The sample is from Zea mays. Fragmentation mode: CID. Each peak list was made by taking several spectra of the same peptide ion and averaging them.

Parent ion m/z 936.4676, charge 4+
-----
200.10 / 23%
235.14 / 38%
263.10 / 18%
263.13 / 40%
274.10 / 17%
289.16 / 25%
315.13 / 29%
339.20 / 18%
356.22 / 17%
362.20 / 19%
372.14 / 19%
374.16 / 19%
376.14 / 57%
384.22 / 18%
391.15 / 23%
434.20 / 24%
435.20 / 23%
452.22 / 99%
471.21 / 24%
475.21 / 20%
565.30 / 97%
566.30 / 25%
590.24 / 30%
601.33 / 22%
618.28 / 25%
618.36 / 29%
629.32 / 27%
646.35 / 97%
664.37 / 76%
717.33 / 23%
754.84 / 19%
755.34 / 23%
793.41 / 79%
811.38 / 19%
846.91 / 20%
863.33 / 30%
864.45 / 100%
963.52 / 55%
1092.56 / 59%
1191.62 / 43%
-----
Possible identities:
- VYVGNLPYDVDSEGLAQIFDQ(deam)AGVVEVAEVIYNR, 0.50
- VYVGNLPYDVDSEGLAQ(deam)IFDQAGVVEVAEVIYNR, 0.40
Too few site-determining ions to place the modification firmly.
Fragment matches for the first candidate: y2 (289.16), y3 (452.22), y4 (565.30), y5 (664.37), y6 (793.41), y7 (864.45), y8 (963.52), y9 (1092.56), y10 (1191.62), b2 (263.13), b3 (362.20), b6 (646.35), y3-NH3 (435.20), b6-NH3 (629.32), a2 (235.14), a6 (618.36), int AQ (200.10), int FD (263.10), int SEG (274.10), int PYD (376.14), int VGNL (384.22), int YVGN (434.20), int PYDV (475.21), int PYDVD (590.24), y4 M+1 (566.30)